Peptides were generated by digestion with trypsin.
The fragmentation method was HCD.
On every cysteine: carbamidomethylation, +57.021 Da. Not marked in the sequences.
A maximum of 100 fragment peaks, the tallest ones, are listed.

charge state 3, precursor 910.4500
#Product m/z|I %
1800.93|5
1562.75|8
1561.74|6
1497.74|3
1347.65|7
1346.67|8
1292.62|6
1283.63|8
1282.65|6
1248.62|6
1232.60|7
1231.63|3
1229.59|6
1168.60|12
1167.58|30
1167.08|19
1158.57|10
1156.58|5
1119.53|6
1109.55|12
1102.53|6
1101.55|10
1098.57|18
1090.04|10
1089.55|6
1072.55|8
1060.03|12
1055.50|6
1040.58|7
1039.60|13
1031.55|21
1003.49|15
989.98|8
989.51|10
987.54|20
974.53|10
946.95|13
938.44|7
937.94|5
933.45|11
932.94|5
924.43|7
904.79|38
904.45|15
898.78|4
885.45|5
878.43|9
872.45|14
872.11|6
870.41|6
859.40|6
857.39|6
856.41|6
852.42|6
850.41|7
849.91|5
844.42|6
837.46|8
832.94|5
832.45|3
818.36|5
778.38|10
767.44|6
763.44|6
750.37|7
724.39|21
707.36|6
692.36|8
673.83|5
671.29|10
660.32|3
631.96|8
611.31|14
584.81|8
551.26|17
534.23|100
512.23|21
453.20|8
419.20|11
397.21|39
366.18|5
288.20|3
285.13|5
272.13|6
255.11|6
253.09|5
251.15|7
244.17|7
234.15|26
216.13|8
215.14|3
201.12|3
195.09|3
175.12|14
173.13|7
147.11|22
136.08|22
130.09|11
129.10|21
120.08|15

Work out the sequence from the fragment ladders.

Precursor m/z = 910.4500, charge = 3+, neutral mass = 2728.328 Da.

y series from the C-terminal end, starting value H2O + H+ (19.018):
y1 147.11: +128.09 = K
y2 234.15: +87.04 = S
y3 397.21: +163.06 = Y
y4 512.23: +115.02 = D
y5 611.31: +99.08 = V
y6 724.39: +113.08 = L/I
y7 837.46: +113.07 = L/I
y8 974.53: +137.07 = H
y9 1031.55: +57.02 = G
y10 1168.60: +137.05 = H
y11 1282.65: +114.05 = N
y13 1497.74: +215.09 = a gap that fits N + T, or Q + S (order open)
Gap from the last y ion to MH+: 1231.60 = unidentified residues

With a proton (1.007) as the starting point, the b ladder from the N-terminus reads:
b2 272.13: +271.12 = a gap that fits D + R (order open)
b3 419.20: +147.07 = F
b4 534.23: +115.03 = maybe D
b5 671.29: +137.06 = H
b6 818.36: +147.07 = F
b 1119.53: +301.17 = unidentified residues
b 1232.60: +113.07 = L/I
b 1561.74: +329.14 = unidentified residues

These singly charged ions give only part of the sequence: <271.12>F<115.03>HF<301.17>L<215.09>NHGHLLVDYSK. L stands for leucine or isoleucine, which have the same mass.

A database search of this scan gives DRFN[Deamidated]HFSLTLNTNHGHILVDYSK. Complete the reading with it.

DR weighs 271.128, for the gap of 271.12.
N[Deamidated] weighs 115.027, for the gap of 115.03.
SLT weighs 301.164, for the gap of 301.17.
NT weighs 215.091, for the gap of 215.09.
The whole peptide comes to 2728.336 Da, against 2728.328 measured.

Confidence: very strong
Fragment ions: 120.08 is imm(F); 129.10 is y1-H2O; 130.09 is y1-NH3; 136.08 is imm(Y); 147.11 is y1; 173.13 is int(SL-CO); 195.09 is int(HG); 201.12 is int(SL); 215.14 is int(LT); 216.13 is y2-H2O; 234.15 is y2; 251.15 is int(HI); 253.09 is int(N[Deamidated]H); 255.11 is b2-NH3; 272.13 is b2; 285.13 is int(HF); 397.21 is y3; 419.20 is b3; 453.20 is b7 2+; 512.23 is y4; 534.23 is b4; 551.26 is b9-H2O 2+; 584.81 is y10 2+; 611.31 is y5; 671.29 is b5; 673.83 is b11 2+; 692.36 is y12 2+; 707.36 is y6-NH3; 724.39 is y6; 818.36 is b6; 837.46 is y7; 849.91 is b14 2+; 850.41 is b14 2+ isotope; 872.11 is y22 3+; 872.45 is y22 3+ isotope; 878.43 is b15 2+; 904.45 is parent-H2O 3+; 904.79 is parent-NH3 3+; 937.94 is b16-H2O 2+; 938.44 is b16-NH3 2+; 946.95 is b16 2+; 974.53 is y8; 1003.49 is b17 2+; 1031.55 is y9; 1060.03 is b18 2+; 1089.55 is y19-H2O 2+; 1090.04 is y19-NH3 2+; 1098.57 is y19 2+; 1109.55 is b19 2+; 1119.53 is b9; 1158.57 is b20-NH3 2+; 1167.08 is b20 2+; 1167.58 is b20 2+ isotope; 1168.60 is y10; 1229.59 is y21 2+; 1232.60 is b10; 1248.62 is b21 2+; 1282.65 is y11; 1283.63 is b22-NH3 2+; 1346.67 is b11; 1497.74 is y13; 1561.74 is b13; 1562.75 is b13 isotope